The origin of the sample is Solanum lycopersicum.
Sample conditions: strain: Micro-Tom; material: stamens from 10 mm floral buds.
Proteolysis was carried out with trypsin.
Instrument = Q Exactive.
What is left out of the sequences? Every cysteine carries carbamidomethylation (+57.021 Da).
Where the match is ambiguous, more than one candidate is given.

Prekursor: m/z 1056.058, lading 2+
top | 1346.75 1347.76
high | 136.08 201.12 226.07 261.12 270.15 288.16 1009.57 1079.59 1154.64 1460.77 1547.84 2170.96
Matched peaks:
- 1079.59: y9
- 1346.75: y12
- 1460.77: y13
- 1547.84: y14
- 201.12: b2
- 288.16: b3
- 270.15: b3-H2O
- 136.08: Y immonium
- 1347.76: y12 isotope
Candidate: LSSLYSNPGLACLALQYIK (0.90)
Modified residues: only the fixed ones | Monoisotopic mass: 2110.1133 Da | Intensity explained: 76% | Bonds covered: 6 of 18 | Source protein: Uncharacterized protein (LOC101261728, A0A3Q7HF41) | Taxon: Solanum lycopersicum